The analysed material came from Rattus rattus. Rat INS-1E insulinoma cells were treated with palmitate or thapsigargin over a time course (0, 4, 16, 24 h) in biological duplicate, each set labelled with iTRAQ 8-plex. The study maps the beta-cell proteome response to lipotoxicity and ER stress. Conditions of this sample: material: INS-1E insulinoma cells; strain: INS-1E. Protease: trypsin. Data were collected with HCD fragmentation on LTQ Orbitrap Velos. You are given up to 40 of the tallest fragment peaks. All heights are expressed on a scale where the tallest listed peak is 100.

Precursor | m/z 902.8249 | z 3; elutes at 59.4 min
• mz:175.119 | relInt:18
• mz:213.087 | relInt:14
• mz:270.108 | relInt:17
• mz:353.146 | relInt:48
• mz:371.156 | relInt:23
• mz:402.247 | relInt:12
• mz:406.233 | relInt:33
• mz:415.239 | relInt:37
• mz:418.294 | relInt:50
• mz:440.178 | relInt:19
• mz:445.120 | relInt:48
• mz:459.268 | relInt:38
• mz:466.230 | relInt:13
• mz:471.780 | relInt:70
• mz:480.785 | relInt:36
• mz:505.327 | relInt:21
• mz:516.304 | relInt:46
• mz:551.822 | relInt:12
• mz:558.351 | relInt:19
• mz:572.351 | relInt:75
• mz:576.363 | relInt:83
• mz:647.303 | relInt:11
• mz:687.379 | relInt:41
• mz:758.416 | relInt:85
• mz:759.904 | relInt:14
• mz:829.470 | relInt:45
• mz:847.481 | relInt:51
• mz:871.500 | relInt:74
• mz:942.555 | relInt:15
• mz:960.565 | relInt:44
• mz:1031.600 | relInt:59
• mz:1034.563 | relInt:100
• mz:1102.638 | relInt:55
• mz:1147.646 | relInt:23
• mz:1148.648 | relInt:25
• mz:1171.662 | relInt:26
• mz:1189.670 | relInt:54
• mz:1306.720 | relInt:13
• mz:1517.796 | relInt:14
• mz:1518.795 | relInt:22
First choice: (itraq8)-LSAPSSLAASPDGTLYIADLGNIR - 99%
Theoretical neutral mass: 2705.4543 Da
Share of listed intensity explained: 74%
Bonds covered: 17 of 23
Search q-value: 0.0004
Measured neutral mass: 2705.453 Da
Order not fixed by the main ion series: P4-S6, P11-T14, N22-I23
Peak assignments: [(1034.563, "y9+"), (758.416, "y7+"), (576.363, "b3+"), (572.351, "y5+"), (871.500, "y8+"), (1031.600, "b8+"), (1102.638, "b9+"), (1189.670, "b10+"), (847.481, "b6+"), (418.294, "b1+"), (829.470, "b6-H2O+"), (960.565, "b7+"), (687.379, "y6+"), (459.268, "y4+"), (1171.662, "b10-H2O+"), (1148.648, "y10+ isotope"), (1147.646, "y10+"), (371.156, "internal-ASPD"), (1518.795, "y14+ isotope"), (505.327, "b2+"), (558.351, "b3-H2O+"), (175.119, "y1+"), (270.108, "internal-PDG"), (942.555, "b7-H2O+"), (1517.796, "y14+"), (213.087, "internal-PD"), (402.247, "y3+"), (647.303, "internal-PDGTLY")]